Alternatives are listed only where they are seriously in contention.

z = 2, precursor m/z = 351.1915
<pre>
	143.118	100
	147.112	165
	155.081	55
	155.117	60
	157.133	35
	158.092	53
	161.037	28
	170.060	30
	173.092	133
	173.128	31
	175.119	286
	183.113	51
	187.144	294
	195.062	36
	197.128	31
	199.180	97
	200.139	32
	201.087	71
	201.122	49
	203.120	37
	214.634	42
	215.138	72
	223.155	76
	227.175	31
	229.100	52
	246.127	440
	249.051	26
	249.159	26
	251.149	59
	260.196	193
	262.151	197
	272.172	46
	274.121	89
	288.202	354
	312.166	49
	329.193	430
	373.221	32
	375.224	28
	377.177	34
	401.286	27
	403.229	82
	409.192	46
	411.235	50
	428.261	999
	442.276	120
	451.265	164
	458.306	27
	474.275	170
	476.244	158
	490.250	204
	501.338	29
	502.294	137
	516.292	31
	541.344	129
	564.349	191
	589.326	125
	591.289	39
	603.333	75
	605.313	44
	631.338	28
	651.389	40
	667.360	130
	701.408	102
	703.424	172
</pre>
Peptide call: MAAVGPR
Confidence in the match: 80%
Marked peaks: y_1 = 175.119, y_2 = 272.172, y_3 = 329.193, y_4 = 428.261, y_4 2+ = 214.634, b_3 = 274.121, y_1-NH3 = 158.092, y_3-NH3 = 312.166, y_4-NH3 = 411.235, a_3 = 246.127

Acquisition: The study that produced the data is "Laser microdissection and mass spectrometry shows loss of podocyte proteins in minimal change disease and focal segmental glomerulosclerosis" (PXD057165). The sample comes from Homo sapiens. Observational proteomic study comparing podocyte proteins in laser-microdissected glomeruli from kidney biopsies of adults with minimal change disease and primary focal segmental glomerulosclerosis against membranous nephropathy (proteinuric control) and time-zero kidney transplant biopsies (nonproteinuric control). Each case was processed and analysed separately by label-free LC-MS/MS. Sample conditions: material: kidney glomeruli (laser-microdissected, FFPE biopsy); clinical group: membranous nephropathy. Proteolysis was carried out with trypsin. Mass spectrometer used: Q Exactive.